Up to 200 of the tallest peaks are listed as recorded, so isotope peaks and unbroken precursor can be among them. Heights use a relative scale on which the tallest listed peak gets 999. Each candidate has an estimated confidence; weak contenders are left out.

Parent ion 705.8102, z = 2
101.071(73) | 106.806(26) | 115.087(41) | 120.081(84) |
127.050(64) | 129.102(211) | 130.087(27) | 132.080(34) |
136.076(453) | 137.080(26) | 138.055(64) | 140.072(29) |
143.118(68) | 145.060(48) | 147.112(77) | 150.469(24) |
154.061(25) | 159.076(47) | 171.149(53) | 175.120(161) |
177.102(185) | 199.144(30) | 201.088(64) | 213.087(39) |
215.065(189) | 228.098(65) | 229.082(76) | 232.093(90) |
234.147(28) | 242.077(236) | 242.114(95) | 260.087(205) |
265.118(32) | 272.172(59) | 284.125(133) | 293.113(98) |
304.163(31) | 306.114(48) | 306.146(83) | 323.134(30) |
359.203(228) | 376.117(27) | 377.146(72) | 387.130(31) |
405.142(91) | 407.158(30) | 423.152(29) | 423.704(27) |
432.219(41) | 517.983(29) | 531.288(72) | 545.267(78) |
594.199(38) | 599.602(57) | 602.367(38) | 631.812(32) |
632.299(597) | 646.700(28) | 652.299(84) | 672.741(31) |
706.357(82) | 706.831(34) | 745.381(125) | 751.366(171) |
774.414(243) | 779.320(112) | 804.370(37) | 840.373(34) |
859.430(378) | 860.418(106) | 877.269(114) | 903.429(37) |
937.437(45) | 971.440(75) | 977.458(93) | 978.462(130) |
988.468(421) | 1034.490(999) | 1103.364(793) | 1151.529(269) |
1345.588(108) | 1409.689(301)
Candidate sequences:
  D(+57.02)SYENLSADSPR (prob. 55%)
  (+57.02)-DSYENLSADSPR (prob. 15%)
  none of these (prob. 30%)
The site of the modification is ambiguous.
Matched peaks (first sequence): 175.12 -> y1, 272.17 -> y2, 359.20 -> y3, 545.27 -> y5, 632.30 -> y6, 745.38 -> y7, 859.43 -> y8, 988.47 -> y9, 1151.53 -> y10, 260.09 -> b2, 423.15 -> b3, 779.32 -> b6, 971.44 -> y9-NH3, 242.08 -> b2-H2O, 405.14 -> b3-H2O, 145.06 -> a1, 232.09 -> a2, 407.16 -> internal-YEN, 136.08 -> Imm-Y, 137.08 -> Imm-Y iso1

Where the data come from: Sample source (organism): Flavobacterium johnsoniae. The sample: strain: CJ1827 (streptomycin-resistant derivative of ATCC 17061); material: cell lysate; medium: Casitone Yeast Extract (CYE); extract: anti-GFP co-immunoprecipitation after DSSO cross-linking. Digestion was done with trypsin. Mass spectrometer used: Q Exactive Plus. These are deconvoluted peaks, so an ion of higher charge, the precursor included, can appear at its 1+ m/z.